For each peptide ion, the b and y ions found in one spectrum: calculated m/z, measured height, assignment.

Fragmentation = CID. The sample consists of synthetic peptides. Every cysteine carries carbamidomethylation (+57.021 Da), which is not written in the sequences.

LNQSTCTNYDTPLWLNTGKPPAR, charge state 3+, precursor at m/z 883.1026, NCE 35
356.193=7% [b3]
440.262=23% [y4]
443.225=3% [b4]
477.280=7% [y9 2+]
544.273=4% [b5]
568.357=2% [y5]
570.320=8% [y10 2+]
625.378=4% [y6]
626.862=3% [y11 2+]
675.388=20% [y12 2+]
704.303=4% [b6]
726.426=29% [y7]
783.425=34% [y14 2+]
805.351=3% [b7]
840.469=15% [y8]
864.957=24% [y15 2+]
919.394=2% [b8]
921.979=37% [y16 2+]
953.553=6% [y9]
972.502=47% [y17 2+]
1052.518=73% [y18 2+]
1082.457=4% [b9]
1103.042=70% [y19 2+]
1104.523=33% [b19 2+]
1139.632=6% [y10]
1146.557=100% [y20 2+]
1153.050=1% [b20 2+]
1197.484=4% [b10]
1201.576=10% [b21 2+]
1210.587=21% [y21 2+]
1267.608=2% [y22 2+]
1298.532=3% [b11]
1349.769=3% [y12]
1450.817=3% [y13]
1508.669=2% [b13]

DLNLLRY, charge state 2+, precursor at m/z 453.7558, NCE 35
182.081=32% [y1]
229.118=38% [b2]
338.182=32% [y2]
339.700=13% [y5 2+]
343.161=47% [b3]
363.219=23% [b6 2+]
396.242=3% [y6 2+]
564.350=34% [y4]
569.329=17% [b5]
678.393=100% [y5]
725.430=70% [b6]

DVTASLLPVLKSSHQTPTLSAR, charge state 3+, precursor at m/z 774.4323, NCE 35
316.150=3% [b3]
387.187=1% [b4]
474.219=2% [b5]
569.348=5% [b11 2+]
587.304=3% [b6]
592.805=2% [y11 2+]
644.373=8% [y6]
656.852=4% [y12 2+]
700.388=6% [b7]
713.394=3% [y13 2+]
724.909=1% [b14 2+]
745.420=7% [y7]
762.928=8% [y14 2+]
788.938=1% [b15 2+]
811.455=100% [y15 2+]
839.462=5% [b16 2+]
867.997=46% [y16 2+]
873.479=5% [y8]
924.539=27% [y17 2+]
968.055=50% [y18 2+]
1003.573=10% [y19 2+]
1010.538=1% [y9]
1054.097=30% [y20 2+]
1184.602=2% [y11]

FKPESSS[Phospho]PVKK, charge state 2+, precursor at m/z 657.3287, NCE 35
275.208=1% [y2]
276.171=41% [b2]
471.329=26% [y4]
502.266=4% [b4]
520.228=46% [b9 2+]
583.794=6% [y10 2+]
584.276=3% [b10 2+]
589.298=5% [b5]
638.327=6% [y5]
676.330=2% [b6]
725.359=2% [y6]
812.391=9% [y7]
843.328=2% [b7]
940.381=35% [b8]
941.434=17% [y8]
1038.487=100% [y9]
1039.450=48% [b9]
1167.545=7% [b10]

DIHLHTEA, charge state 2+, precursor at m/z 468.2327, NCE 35
219.098=2% [y2]
229.118=5% [b2]
308.664=2% [b5 2+]
320.145=8% [y3]
354.177=52% [y6 2+]
359.188=10% [b6 2+]
366.177=23% [b3]
410.719=23% [y7 2+]
423.709=100% [b7 2+]
457.204=6% [y4]
479.261=5% [b4]
570.288=16% [y5]
616.320=17% [b5]
707.347=20% [y6]
717.368=9% [b6]
846.410=1% [b7]

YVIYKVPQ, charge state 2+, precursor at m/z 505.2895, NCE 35
236.150=5% [y4 2+]
244.129=12% [y2]
263.139=47% [b2]
343.198=7% [y3]
374.224=12% [y6 2+]
376.223=12% [b3]
423.758=5% [y7 2+]
432.255=12% [b7 2+]
471.293=12% [y4]
539.286=5% [b4]
634.356=34% [y5]
667.381=6% [b5]
747.440=100% [y6]
766.450=15% [b6]

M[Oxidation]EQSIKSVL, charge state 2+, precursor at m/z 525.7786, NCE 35
231.170=3% [y2]
277.085=7% [b2]
318.202=2% [y3]
367.181=2% [b6 2+]
387.740=2% [y7 2+]
405.144=9% [b3]
410.697=8% [b7 2+]
446.297=100% [y4]
452.261=14% [y8 2+]
460.231=44% [b8 2+]
492.176=3% [b4]
559.381=3% [y5]
605.260=18% [b5]
646.413=10% [y6]
733.355=6% [b6]
774.472=9% [y7]
820.387=12% [b7]
919.455=28% [b8]

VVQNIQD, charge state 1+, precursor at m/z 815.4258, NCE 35
262.103=1% [y2]
327.203=11% [b3]
441.246=14% [b4]
489.230=6% [y4]
554.330=100% [b5]
617.289=16% [y5]
682.388=36% [b6]

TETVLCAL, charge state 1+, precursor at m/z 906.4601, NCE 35
332.145=2% [b3]
363.170=16% [y3]
431.214=5% [b4]
476.254=32% [y4]
544.298=30% [b5]
575.322=14% [y5]
676.370=39% [y6]
704.328=50% [b6]
775.365=100% [b7]

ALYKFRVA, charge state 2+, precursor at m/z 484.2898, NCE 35
185.128=8% [b2]
246.650=3% [y4 2+]
310.698=6% [y5 2+]
345.224=8% [y3]
348.192=5% [b3]
390.232=25% [b6 2+]
392.229=100% [y6 2+]
439.766=16% [b7 2+]
448.771=24% [y7 2+]
476.287=12% [b4]
492.293=68% [y4]
620.388=43% [y5]
623.355=3% [b5]
779.456=2% [b6]
783.451=37% [y6]

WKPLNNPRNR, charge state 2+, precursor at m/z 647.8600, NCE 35
289.162=3% [y2]
315.182=3% [b2]
385.704=1% [y6 2+]
442.246=1% [y7 2+]
490.773=100% [y8 2+]
525.318=7% [b4]
542.316=9% [y4]
554.820=11% [y9 2+]
560.804=2% [b9 2+]
639.361=99% [b5]
656.359=1% [y5]
753.404=7% [b6]
770.402=3% [y6]
883.486=2% [y7]
980.538=23% [y8]
1006.558=3% [b8]
1120.601=7% [b9]

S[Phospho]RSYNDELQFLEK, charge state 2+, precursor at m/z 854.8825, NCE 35
276.155=10% [y2]
324.107=3% [b2]
389.239=16% [y3]
411.139=4% [b3]
523.203=2% [b8 2+]
536.308=35% [y4]
574.202=2% [b4]
587.232=4% [b9 2+]
649.817=4% [y10 2+]
660.766=6% [b10 2+]
664.366=16% [y5]
688.245=7% [b5]
717.308=4% [b11 2+]
771.383=84% [y12 2+]
777.451=25% [y6]
781.830=6% [b12 2+]
803.272=36% [b6]
906.493=100% [y7]
932.315=10% [b7]
1021.520=7% [y8]
1045.399=9% [b8]
1135.563=11% [y9]
1173.457=19% [b9]
1298.626=4% [y10]
1320.526=16% [b10]
1385.658=17% [y11]
1433.610=15% [b11]
1562.652=19% [b12]

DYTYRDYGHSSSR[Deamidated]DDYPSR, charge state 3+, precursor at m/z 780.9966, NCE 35
359.204=14% [y3]
380.145=1% [b3]
522.267=100% [y4]
586.244=23% [b9 2+]
629.760=37% [b10 2+]
637.294=26% [y5]
654.284=6% [y11 2+]
673.276=11% [b11 2+]
682.795=6% [y12 2+]
699.310=10% [b5]
716.792=14% [b12 2+]
752.321=57% [y6]
764.327=42% [y13 2+]
795.334=3% [b13 2+]
814.337=58% [b6]
852.848=24% [b14 2+]
909.406=4% [y7]
910.361=70% [b15 2+]
977.400=7% [b7]
981.422=5% [y16 2+]
991.893=18% [b16 2+]
996.438=6% [y8]
1031.946=8% [y17 2+]
1034.421=14% [b8]
1040.419=6% [b17 2+]
1083.470=12% [y9]
1083.935=8% [b18 2+]
1170.502=12% [y10]
1171.480=17% [b9]
1258.512=2% [b10]